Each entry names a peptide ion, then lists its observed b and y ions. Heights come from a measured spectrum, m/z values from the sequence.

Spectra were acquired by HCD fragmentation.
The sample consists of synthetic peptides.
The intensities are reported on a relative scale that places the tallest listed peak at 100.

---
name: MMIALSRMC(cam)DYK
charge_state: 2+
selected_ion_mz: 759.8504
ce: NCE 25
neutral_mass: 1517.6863
ms2:
  147.1128: 14  # y1
  263.0883: 23  # b2
  310.1761: 100  # y2
  376.1723: 12  # b3
  425.2031: 4  # y3
  447.2094: 9  # b4
  560.2935: 3  # b5
  572.2679: 7  # y9++
  585.2337: 4  # y4
  605.2660: 3  # b10++
  628.8099: 21  # y10++
  694.3302: 8  # y11++
  716.2742: 3  # y5
  803.4266: 4  # b7
  872.3753: 3  # y6
  934.4671: 4  # b8
  959.4073: 15  # y7
  1072.4915: 12  # y8
  1094.4978: 3  # b9
  1143.5286: 17  # y9
  1209.5247: 100  # b10
  1256.6125: 12  # y10
  1372.5880: 14  # b11
  1387.6531: 2  # y11

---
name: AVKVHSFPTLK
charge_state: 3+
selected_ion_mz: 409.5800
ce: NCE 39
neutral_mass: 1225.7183
ms2:
  147.1128: 100  # y1
  171.1128: 45  # b2
  229.6523: 5  # y4++
  260.1969: 46  # y2
  268.1712: 12  # b5++
  311.6872: 7  # b6++
  361.2445: 19  # y3
  398.2762: 9  # b4
  415.2320: 17  # y7++
  458.2973: 68  # y4
  535.3351: 9  # b5
  605.3657: 18  # y5
  622.3671: 7  # b6
  692.3978: 25  # y6
  769.4355: 8  # b7
  829.4567: 13  # y7
  928.5251: 7  # y8

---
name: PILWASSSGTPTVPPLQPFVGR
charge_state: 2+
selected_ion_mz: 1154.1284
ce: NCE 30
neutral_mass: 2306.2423
ms2:
  175.1190: 2  # y1
  211.1441: 23  # b2
  232.1404: 9  # y2
  324.2282: 27  # b3
  331.2088: 2  # y3
  510.3075: 13  # b4
  575.3300: 26  # y5
  581.3446: 16  # b5
  668.3766: 6  # b6
  703.3886: 5  # y6
  755.4086: 3  # b7
  842.4407: 2  # b8
  899.4622: 1  # b9
  913.5254: 4  # y8
  1000.5098: 11  # b10
  1010.5782: 100  # y9
  1109.6466: 3  # y10
  1297.6787: 3  # b13
  1307.7471: 31  # y12
  1408.7947: 3  # y13
  1465.8162: 5  # y14
  1552.8481: 3  # y15
  1639.8802: 3  # y16
  1726.9122: 3  # y17

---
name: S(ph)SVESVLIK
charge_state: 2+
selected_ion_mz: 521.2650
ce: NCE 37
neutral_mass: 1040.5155
ms2:
  147.1128: 62  # y1
  255.0377: 2  # b2
  260.1969: 40  # y2
  354.1061: 6  # b3
  373.2809: 25  # y3
  394.2498: 2  # y7++
  472.3493: 8  # y4
  559.3813: 42  # y5
  688.4240: 100  # y6
  787.4924: 19  # y7
  874.5244: 9  # y8

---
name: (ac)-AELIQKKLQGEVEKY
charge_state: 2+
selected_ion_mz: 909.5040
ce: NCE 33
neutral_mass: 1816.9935
ms2:
  243.0975: 69  # b2
  310.1761: 36  # y2
  356.1816: 100  # b3
  439.2187: 9  # y3
  469.2657: 22  # b4
  538.2871: 6  # y4
  640.8641: 2  # b11++
  690.3983: 2  # b12++
  724.3512: 7  # y6
  731.9169: 2  # y12++
  754.9196: 4  # b13++
  788.4589: 4  # y13++
  818.9670: 9  # b14++
  852.4098: 4  # y7
  853.5142: 7  # b7
  965.4938: 7  # y8
  1093.5887: 9  # y9
  1151.6783: 3  # b10
  1221.6837: 8  # y10
  1280.7208: 3  # b11
  1349.7423: 6  # y11
  1379.7893: 4  # b12
  1462.8264: 3  # y12
  1508.8319: 2  # b13

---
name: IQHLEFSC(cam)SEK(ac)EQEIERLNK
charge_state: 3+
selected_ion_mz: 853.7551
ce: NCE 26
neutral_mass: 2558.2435
ms2:
  147.1128: 13  # y1
  242.1499: 23  # b2
  261.1557: 3  # y2
  379.2088: 40  # b3
  386.7374: 5  # y6++
  492.2929: 6  # b4
  515.2880: 5  # y8++
  530.3409: 5  # y4
  621.3355: 11  # b5
  659.3835: 6  # y5
  664.8621: 5  # y10++
  729.3834: 6  # y11++
  768.4039: 16  # b6
  772.4676: 5  # y6
  852.9147: 6  # y13++
  855.4359: 5  # b7
  896.4307: 23  # y14++
  901.5101: 13  # y7
  969.9649: 23  # y15++
  1015.4666: 5  # b8
  1029.5687: 11  # y8
  1034.4862: 69  # y16++
  1091.0282: 63  # y17++
  1150.0548: 5  # b18++
  1158.6113: 16  # y9
  1159.5577: 100  # y18++

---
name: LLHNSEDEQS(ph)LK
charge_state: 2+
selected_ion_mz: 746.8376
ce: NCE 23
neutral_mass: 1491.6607
ms2:
  147.1128: 7  # y1
  260.1969: 5  # y2
  364.2343: 21  # b3
  427.1952: 3  # y3
  478.2773: 9  # b4
  565.3093: 3  # b5
  633.7535: 100  # y10++
  684.2964: 6  # y5
  690.2956: 9  # y11++
  694.3519: 5  # b6
  799.3234: 5  # y6
  809.3788: 5  # b7
  938.4214: 3  # b8
  1015.3979: 13  # y8
  1066.4800: 5  # b9
  1129.4409: 22  # y9
  1266.4998: 5  # y10

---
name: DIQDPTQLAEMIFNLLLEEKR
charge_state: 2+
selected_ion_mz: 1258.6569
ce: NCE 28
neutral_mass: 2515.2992
ms2:
  175.1190: 43  # y1
  432.2565: 29  # y3
  561.2991: 14  # y4
  674.3832: 29  # y5
  787.4672: 29  # y6
  911.4469: 29  # b8
  982.4840: 29  # b9
  1014.5942: 29  # y8
  1023.0587: 100  # y17++
  1080.5721: 29  # y18++
  1161.6626: 57  # y9
  1274.7467: 29  # y10
  1405.7872: 29  # y11
  1534.8298: 29  # y12
  1605.8669: 29  # y13

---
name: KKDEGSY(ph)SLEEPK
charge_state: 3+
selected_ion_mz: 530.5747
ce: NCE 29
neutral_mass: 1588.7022
ms2:
  129.1022: 17  # b2++
  147.1128: 12  # y1
  244.1656: 100  # y2
  308.1711: 6  # y5++
  323.1638: 3  # b6++
  351.6871: 7  # y6++
  372.2242: 5  # b3
  373.2082: 12  # y3
  444.6786: 12  # b7++
  488.1946: 15  # b8++
  501.2667: 6  # b4
  502.2508: 57  # y4
  516.7179: 20  # y8++
  544.7366: 12  # b9++
  545.2286: 11  # y9++
  558.2882: 11  # b5
  609.2579: 19  # b10++
  609.7499: 9  # y10++
  615.3348: 37  # y5
  645.3203: 9  # b6
  673.7792: 26  # b11++
  702.3668: 70  # y6
  722.3056: 6  # b12++
  731.3109: 23  # y12++
  888.3499: 6  # b7
  945.3965: 24  # y7
  975.3819: 11  # b8
  1088.4659: 6  # b9
  1089.4500: 3  # y9
  1217.5085: 6  # b10
  1218.4926: 2  # y10

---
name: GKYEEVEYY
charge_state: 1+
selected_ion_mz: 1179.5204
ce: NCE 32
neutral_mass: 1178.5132
ms2:
  182.0812: 13  # y1
  186.1237: 61  # b2
  345.1445: 19  # y2
  349.1870: 57  # b3
  478.2296: 77  # b4
  607.2722: 100  # b5
  706.3406: 92  # b6
  835.3832: 69  # b7
  998.4465: 42  # b8

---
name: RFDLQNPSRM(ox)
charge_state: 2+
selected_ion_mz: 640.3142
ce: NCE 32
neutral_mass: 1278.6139
ms2:
  166.0532: 40  # y1
  419.2037: 100  # b3
  557.7913: 50  # b9++
  660.3464: 20  # b5
  774.3893: 60  # b6
  861.4247: 30  # y7
  958.4741: 20  # b8

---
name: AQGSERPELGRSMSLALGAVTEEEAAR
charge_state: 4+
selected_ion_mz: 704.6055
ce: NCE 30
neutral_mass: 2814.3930
ms2:
  175.1190: 8  # y1
  200.1030: 9  # b2
  246.1561: 6  # y2
  317.1932: 11  # y3
  403.1880: 10  # y7++
  446.2358: 16  # y4
  452.7222: 14  # y8++
  496.2404: 2  # b14+++
  533.9351: 1  # b15+++
  557.6141: 7  # b16+++
  575.2784: 37  # y5
  595.3088: 1  # b17+++
  614.3160: 6  # b18+++
  637.9950: 2  # b19+++
  700.3410: 12  # b13++
  704.3210: 54  # y6
  704.7004: 11  # b21+++
  743.8570: 4  # b14++
  774.3903: 8  # y15++
  800.3990: 14  # b15++
  805.3687: 99  # y7
  835.9176: 73  # b16++
  857.4220: 6  # b25+++
  872.7731: 22  # y25+++
  892.4596: 26  # b17++
  904.4371: 36  # y8
  920.9703: 69  # b18++
  956.4889: 100  # b19++
  975.4742: 6  # y9
  1006.0231: 24  # b20++
  1032.4956: 14  # y10
  1056.5470: 5  # b21++
  1121.0682: 3  # b22++